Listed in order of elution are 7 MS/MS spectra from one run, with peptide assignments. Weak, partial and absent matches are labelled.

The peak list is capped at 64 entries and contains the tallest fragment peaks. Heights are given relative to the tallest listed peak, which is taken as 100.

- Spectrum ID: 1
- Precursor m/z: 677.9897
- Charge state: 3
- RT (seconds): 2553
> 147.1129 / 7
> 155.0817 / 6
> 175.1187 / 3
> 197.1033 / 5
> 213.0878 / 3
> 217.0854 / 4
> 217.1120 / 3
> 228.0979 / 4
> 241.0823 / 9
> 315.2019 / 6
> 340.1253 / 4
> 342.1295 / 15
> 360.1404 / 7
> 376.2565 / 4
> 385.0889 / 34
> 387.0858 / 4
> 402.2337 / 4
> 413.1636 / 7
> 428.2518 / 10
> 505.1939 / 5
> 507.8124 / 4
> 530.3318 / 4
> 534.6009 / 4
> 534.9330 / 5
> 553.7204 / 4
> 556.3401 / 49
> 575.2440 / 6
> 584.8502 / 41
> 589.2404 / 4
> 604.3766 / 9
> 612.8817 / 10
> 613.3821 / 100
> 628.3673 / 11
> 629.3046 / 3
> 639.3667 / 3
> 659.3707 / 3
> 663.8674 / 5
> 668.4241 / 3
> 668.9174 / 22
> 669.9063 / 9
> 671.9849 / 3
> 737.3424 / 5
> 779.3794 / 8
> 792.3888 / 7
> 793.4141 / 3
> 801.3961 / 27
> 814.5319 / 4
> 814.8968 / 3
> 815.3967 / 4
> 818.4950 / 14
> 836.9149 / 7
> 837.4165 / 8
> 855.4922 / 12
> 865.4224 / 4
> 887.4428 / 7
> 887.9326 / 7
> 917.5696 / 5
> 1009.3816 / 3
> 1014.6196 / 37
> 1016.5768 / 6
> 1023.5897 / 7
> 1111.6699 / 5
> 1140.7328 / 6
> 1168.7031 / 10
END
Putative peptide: S[Phospho]ETAPAETAAPAPVEKSPAK
Reliability: low
Other candidates: SET[Phospho]APAETAAPAPVEKSPAK - very low
The peaks do not settle the modification site.
Peaks accounted for for the first candidate: 147.1129 = y1, 315.2019 = y3, 402.2337 = y4, 530.3318 = y5, 659.3707 = y6, 855.4922 = y8, 428.2518 = y8++, 1023.5897 = y10, 1009.3816 = b10, 671.9849 = prec-H2O+++

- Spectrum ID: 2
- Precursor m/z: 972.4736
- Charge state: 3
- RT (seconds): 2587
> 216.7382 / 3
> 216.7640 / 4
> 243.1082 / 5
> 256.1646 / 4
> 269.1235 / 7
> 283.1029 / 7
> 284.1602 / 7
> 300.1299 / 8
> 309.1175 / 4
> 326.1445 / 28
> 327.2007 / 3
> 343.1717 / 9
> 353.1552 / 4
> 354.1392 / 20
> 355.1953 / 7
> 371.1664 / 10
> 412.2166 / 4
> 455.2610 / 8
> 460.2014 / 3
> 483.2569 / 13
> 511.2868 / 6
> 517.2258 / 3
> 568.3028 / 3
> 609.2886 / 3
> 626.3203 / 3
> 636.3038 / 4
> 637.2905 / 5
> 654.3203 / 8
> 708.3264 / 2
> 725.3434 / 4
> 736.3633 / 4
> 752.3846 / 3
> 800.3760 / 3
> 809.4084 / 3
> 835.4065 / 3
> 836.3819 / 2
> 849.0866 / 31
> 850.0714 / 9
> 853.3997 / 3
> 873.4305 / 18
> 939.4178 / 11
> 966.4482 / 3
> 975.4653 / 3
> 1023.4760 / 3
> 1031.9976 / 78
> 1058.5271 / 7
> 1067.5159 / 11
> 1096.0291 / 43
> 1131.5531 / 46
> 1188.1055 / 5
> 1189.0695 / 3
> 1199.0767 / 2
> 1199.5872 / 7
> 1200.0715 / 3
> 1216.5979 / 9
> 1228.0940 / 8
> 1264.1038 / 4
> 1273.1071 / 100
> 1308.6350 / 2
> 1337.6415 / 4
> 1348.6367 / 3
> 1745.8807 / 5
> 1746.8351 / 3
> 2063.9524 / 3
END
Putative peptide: GANGAP[Oxidation]GIAGAP[Oxidation]GFP[Oxidation]GARGP[Oxidation]SGPQGPSGPP[Oxidation]GPK
Reliability: very low
Other candidates: GANGAP[Oxidation]GIAGAP[Oxidation]GFP[Oxidation]GARGPSGP[Oxidation]QGPSGPP[Oxidation]GPK - very low
The peaks do not settle the modification site.
Peaks accounted for for the first candidate: 511.2868 = y5, 568.3028 = y6, 752.3846 = y8, 809.4084 = y9, 1348.6367 = y15, 1745.8807 = y19, 873.4305 = y19++, 975.4653 = y21++, 1031.9976 = y22++, 1067.5159 = y23++, 1096.0291 = y24++, 1131.5531 = y25++, 1188.1055 = y26++, 1216.5979 = y27++, 1273.1071 = y28++, 1308.6350 = y29++, 243.1082 = b3, 300.1299 = b4, 371.1664 = b5, 654.3203 = b8, 725.3434 = b9, 853.3997 = b11, 966.4482 = b12, 1023.4760 = b13, 284.1602 = y3-NH3, 1058.5271 = y23-H2O++, 1264.1038 = y28-H2O++, 283.1029 = b4-NH3, 353.1552 = b5-H2O, 354.1392 = b5-NH3, 636.3038 = b8-H2O, 637.2905 = b8-NH3, 708.3264 = b9-NH3, 835.4065 = b11-H2O, 836.3819 = b11-NH3, 343.1717 = a5, 626.3203 = a8, 355.1953 = internal AP[Oxidation]GI, 412.2166 = internal P[Oxidation]GIAG, 483.2569 = internal P[Oxidation]GIAGA

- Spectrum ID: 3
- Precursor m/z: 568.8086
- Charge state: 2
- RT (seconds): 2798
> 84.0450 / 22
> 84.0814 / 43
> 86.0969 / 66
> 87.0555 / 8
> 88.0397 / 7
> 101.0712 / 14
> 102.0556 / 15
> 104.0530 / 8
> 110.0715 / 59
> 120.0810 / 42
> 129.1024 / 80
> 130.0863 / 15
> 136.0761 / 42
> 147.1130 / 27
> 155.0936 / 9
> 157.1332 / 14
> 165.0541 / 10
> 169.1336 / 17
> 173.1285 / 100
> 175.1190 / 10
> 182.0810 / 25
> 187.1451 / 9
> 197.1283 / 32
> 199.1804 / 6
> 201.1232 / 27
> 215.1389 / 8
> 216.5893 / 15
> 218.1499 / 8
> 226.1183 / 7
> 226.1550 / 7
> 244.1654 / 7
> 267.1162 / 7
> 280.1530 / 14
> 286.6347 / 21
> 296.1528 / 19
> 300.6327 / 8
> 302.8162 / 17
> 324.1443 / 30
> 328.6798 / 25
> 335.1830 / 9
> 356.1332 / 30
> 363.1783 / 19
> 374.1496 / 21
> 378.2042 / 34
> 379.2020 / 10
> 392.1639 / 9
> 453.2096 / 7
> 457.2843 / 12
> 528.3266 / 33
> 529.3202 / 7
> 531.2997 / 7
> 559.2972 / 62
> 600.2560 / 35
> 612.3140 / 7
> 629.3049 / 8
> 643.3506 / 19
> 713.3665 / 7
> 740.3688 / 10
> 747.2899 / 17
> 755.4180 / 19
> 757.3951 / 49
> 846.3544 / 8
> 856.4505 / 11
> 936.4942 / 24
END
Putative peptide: TVPGAHPVPVY
Reliability: very low
Peaks accounted for: 182.0810 = y1, 378.2042 = y3, 936.4942 = y9, 201.1232 = b2, 173.1285 = a2, 226.1183 = internal PGA, 363.1783 = internal PGAH, 559.2972 = internal PGAHPV, 110.0715 = immonium H, 136.0761 = immonium Y

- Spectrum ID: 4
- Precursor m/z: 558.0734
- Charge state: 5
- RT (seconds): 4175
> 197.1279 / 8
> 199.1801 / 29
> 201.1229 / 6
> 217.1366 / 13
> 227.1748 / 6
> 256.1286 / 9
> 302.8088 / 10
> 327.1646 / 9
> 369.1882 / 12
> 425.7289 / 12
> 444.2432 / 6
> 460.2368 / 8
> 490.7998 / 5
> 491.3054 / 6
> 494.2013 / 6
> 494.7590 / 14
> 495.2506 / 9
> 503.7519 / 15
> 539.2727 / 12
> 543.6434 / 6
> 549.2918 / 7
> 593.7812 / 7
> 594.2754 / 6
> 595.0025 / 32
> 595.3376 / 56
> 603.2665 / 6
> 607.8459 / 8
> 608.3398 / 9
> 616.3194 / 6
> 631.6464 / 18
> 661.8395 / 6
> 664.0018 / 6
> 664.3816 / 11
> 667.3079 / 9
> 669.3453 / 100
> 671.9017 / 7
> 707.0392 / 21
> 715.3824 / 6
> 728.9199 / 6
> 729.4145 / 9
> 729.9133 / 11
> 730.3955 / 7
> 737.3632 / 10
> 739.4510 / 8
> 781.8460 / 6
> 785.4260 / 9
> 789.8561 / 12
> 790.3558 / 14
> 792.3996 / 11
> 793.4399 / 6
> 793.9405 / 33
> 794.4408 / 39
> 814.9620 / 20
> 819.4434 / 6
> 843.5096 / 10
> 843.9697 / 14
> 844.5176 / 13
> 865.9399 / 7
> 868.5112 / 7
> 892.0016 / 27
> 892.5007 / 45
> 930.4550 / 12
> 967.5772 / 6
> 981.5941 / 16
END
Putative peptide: NRHSLEISSALNMFNIAPHGPDISK plus a calcium ion in place of two protons (+37.947 Da), site not determined
Reliability: very low
Peaks accounted for: 593.7812 = y11++, 667.3079 = y12++, 789.8561 = y14++, 495.2506 = b4, 737.3632 = b6, 369.1882 = b6++, 425.7289 = b7++, 661.8395 = b12++, 460.2368 = b8-H2O++, 503.7519 = b9-H2O++, 539.2727 = b10-H2O++, 792.3996 = b14-NH3++, 790.3558 = y14++ 13C

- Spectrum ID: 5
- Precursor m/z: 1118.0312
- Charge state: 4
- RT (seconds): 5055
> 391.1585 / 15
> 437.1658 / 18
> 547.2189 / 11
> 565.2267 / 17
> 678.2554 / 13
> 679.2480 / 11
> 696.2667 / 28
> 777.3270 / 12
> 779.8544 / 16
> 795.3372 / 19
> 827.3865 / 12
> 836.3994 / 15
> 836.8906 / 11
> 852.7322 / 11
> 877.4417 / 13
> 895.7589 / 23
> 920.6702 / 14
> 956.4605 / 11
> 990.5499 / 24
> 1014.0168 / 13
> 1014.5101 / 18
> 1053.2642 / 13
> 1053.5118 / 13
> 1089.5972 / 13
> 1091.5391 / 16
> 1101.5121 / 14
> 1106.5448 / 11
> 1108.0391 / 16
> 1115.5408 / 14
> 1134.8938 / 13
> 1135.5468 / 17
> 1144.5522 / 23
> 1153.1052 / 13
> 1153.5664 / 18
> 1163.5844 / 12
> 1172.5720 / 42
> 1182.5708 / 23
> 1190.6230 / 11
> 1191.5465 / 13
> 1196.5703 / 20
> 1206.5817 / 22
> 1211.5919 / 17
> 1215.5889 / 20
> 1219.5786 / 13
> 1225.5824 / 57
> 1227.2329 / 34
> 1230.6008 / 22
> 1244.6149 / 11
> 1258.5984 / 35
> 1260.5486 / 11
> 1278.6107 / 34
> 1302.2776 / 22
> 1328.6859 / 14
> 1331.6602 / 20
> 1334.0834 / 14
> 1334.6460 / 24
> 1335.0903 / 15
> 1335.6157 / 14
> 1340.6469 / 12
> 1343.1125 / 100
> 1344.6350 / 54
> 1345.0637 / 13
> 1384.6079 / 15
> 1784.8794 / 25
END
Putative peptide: SSFDQMVSGTSFQRLIPEDGPAAHSPEQVQRLIFC[Glutathione]TGK
Reliability: very low
Peaks accounted for: 1172.5720 = y19++, 1343.1125 = y22++, 895.7589 = y22+++, 1196.5703 = y30+++, 1225.5824 = y31+++, 1258.5984 = y32+++, 1302.2776 = y33+++, 437.1658 = b4, 565.2267 = b5, 696.2667 = b6, 795.3372 = b7, 779.8544 = b14++, 836.3994 = b15++, 1784.8794 = b16, 1211.5919 = b23++, 1135.5468 = y18-NH3++, 547.2189 = b5-H2O, 678.2554 = b6-H2O, 679.2480 = b6-NH3, 777.3270 = b7-H2O, 1384.6079 = b13-H2O, 827.3865 = b15-H2O++

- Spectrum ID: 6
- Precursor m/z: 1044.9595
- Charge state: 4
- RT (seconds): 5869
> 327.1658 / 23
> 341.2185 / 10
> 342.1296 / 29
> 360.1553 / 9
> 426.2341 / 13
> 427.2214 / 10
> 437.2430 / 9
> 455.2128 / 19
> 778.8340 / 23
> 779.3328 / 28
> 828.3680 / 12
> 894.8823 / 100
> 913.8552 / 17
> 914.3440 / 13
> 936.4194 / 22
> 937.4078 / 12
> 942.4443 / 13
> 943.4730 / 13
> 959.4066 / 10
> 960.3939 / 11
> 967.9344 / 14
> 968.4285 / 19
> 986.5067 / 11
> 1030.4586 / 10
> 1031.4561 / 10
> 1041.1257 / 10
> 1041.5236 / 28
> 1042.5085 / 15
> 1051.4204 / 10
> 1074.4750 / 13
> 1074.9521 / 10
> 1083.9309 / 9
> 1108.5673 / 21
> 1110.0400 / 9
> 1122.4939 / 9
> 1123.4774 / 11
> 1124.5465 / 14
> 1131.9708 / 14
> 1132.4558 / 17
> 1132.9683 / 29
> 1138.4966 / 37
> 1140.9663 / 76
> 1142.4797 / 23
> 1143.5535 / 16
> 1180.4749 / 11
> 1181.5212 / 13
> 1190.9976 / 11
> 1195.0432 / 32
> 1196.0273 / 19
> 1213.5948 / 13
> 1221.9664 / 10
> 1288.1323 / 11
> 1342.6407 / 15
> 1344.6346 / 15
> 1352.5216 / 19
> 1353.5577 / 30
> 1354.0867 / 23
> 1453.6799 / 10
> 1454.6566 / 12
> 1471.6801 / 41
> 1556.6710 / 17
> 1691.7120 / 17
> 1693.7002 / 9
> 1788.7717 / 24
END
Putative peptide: LGLGIDEDEVTAEEPSAAVPDEIPPLEGDEDASRMEEVD and a calcium ion in place of two protons (+37.947 Da), position not fixed by the fragments
Reliability: low
Peaks accounted for: 936.4194 = y8, 1051.4204 = y9, 1180.4749 = y10, 1352.5216 = y12, 1691.7120 = y15, 1788.7717 = y16, 894.8823 = y16++, 1140.9663 = y20++, 1353.5577 = y25++, 341.2185 = b4, 942.4443 = b9, 1041.5236 = b10, 1213.5948 = b12, 1342.6407 = b13, 1471.6801 = b14, 1083.9309 = y19-NH3++, 1131.9708 = y20-H2O++, 1132.4558 = y20-NH3++, 1124.5465 = b11-H2O, 1453.6799 = b14-H2O, 327.1658 = internal PSAA, 426.2341 = internal PSAAV, 437.2430 = internal EIPP

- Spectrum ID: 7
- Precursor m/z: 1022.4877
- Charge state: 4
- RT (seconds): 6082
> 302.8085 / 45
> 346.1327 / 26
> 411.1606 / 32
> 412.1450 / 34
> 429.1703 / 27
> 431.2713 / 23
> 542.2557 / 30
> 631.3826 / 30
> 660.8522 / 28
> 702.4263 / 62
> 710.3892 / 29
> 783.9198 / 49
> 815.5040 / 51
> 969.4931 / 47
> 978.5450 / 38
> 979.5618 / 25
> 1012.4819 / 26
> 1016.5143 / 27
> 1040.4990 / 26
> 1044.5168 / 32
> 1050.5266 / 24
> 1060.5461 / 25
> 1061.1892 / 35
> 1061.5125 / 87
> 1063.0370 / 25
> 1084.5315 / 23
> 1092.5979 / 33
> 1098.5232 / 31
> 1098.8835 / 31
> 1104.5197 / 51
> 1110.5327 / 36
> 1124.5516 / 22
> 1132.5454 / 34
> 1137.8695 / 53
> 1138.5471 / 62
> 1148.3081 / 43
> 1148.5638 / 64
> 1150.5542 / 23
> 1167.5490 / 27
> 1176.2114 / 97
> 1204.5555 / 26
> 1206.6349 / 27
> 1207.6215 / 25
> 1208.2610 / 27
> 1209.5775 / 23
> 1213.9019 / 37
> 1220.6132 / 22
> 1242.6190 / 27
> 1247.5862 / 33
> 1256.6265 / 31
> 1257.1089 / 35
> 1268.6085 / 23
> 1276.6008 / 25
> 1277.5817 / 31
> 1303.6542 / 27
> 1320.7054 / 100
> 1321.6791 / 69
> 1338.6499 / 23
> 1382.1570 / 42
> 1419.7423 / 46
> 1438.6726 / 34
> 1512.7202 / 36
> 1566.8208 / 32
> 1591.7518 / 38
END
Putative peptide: GSNSTLDTEGTFNSYMKEWEELFVNNNYLATVRQK via the M+1 peak
Reliability: fairly high
Other candidates: GSNSTLDTEGTFN[Deamidated]SYMKEWEELFVNNNYLATVRQK - very low
A deamidated peptide is hard to tell from a heavier isotope of the unmodified one.
Intensity explained: 45%
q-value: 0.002
Peaks accounted for for the first candidate: 431.2713 = y3, 631.3826 = y5, 702.4263 = y6, 815.5040 = y7, 978.5450 = y8, 1092.5979 = y9, 1206.6349 = y10, 1320.7054 = y11, 660.8522 = y11++, 1419.7423 = y12, 710.3892 = y12++, 1566.8208 = y13, 783.9198 = y13++, 969.4931 = y16++, 1256.6265 = y20++, 1438.6726 = y23++, 1061.1892 = y26+++, 1137.8695 = y28+++, 1176.2114 = y29+++, 1213.9019 = y30+++, 1247.5862 = y31+++, 1276.6008 = y32+++, 346.1327 = b4, 1303.6542 = y11-NH3, 429.1703 = b5-H2O, 542.2557 = b6-H2O

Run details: The sample was obtained from Mus musculus. Experimental condition: strain: NRAS-mutated mouse melanoma cells; material: cultured melanoma cells; medium: HAM F-12 with 10% fetal bovine serum; extract: anti-ARAF immunoprecipitation, on-bead tryptic digest. Proteins were proteolysed with trypsin. These are HCD spectra acquired on Q Exactive HF-X.